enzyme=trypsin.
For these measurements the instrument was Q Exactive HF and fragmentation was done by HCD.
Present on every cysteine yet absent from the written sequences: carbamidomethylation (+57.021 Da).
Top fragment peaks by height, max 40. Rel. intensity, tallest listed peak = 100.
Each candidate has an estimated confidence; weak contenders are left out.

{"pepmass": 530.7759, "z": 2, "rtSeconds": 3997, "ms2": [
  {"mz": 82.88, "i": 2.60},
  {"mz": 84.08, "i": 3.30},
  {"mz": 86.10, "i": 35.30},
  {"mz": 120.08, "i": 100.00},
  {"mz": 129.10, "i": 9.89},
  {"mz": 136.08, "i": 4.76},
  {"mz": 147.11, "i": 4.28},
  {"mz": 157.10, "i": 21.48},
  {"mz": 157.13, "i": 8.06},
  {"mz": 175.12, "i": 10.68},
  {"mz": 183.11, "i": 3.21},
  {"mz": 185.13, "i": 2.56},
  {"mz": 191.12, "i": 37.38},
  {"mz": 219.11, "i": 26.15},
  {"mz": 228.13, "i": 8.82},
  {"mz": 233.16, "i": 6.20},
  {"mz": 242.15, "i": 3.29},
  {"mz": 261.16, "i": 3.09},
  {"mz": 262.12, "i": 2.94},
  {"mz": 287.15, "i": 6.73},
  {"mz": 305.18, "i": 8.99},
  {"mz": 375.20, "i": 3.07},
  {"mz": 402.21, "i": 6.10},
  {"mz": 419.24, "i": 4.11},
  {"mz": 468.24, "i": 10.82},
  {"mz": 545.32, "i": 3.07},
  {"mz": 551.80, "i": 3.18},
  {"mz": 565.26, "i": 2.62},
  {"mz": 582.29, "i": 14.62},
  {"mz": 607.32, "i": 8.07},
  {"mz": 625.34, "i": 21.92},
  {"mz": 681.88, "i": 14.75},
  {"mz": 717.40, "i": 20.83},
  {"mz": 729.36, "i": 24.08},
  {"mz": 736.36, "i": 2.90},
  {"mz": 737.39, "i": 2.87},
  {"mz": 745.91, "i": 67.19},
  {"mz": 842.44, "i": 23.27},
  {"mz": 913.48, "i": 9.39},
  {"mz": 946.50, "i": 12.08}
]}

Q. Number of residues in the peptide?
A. A total of 9 residues.

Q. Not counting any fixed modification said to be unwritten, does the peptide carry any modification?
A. No, there is none to report.

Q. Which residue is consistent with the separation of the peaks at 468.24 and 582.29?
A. The observed gap, 114.05, agrees with the residue mass of asparagine (N), 114.04.

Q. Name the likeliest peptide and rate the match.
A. FALFNYGTK
Chance of being right: 0.99

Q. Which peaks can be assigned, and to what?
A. {"imm(F)": 120.08, "a2": 191.12, "imm(L/I)": 86.10, "b2": 219.11, "y6": 729.36, "y7": 842.44, "y5": 582.29, "y4": 468.24, "y1-H2O": 129.10, "y8": 913.48, "y3": 305.18, "int. AL-CO": 157.13, "int. LF-CO": 233.16, "imm(Y)": 136.08, "y1": 147.11, "imm(K-NH3)": 84.08, "int. LF": 261.16, "int. LFN": 375.20, "int. FN": 262.12, "y5-NH3": 565.26, "int. AL": 185.13}
Probably co-isolated: VGAIFRPIETSPFR, charge 3, m/z 530.63; its peaks: b2 157.10, y1 175.12, b3 228.13, y3 419.24, y5 607.32, y6 736.36, y8 946.50